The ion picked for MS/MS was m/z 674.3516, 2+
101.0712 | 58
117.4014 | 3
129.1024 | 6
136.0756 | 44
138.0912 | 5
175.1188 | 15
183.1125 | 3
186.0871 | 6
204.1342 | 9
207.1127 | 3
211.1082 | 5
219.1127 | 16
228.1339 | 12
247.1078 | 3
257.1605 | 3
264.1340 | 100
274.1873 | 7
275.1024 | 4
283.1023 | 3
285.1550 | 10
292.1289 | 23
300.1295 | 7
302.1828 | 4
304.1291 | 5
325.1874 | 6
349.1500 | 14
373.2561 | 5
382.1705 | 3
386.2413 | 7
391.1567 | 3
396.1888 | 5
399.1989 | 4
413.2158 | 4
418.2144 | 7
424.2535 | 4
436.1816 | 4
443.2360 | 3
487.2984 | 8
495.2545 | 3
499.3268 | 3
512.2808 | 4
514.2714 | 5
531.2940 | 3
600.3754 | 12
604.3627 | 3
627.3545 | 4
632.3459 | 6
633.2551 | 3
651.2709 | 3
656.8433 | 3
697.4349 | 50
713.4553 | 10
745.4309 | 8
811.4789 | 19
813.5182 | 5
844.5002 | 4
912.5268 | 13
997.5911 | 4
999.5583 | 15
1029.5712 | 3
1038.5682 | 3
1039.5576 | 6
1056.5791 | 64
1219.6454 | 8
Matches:
- [+57.0215]-AYGSTNPINVVR [0.75]
Measured neutral mass: 1346.689 Da
Interpreted peaks:
264.13: a2
1056.58: y10
101.07: a1
697.43: y6
136.08: imm Y
292.13: b2
811.48: y7
175.12: y1
999.56: y9
349.15: b3
912.53: y8
228.13: IN internal
487.30: y4
1219.65: y11
274.19: y2
325.19: NPI internal
1039.56: y10-17
373.26: y3
424.25: PINV internal
436.18: b4
1038.57: y10-18
651.27: b6
257.16: y2-17

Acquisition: The peptides come from proteins digested with trypsin. How were the ions fragmented? By HCD.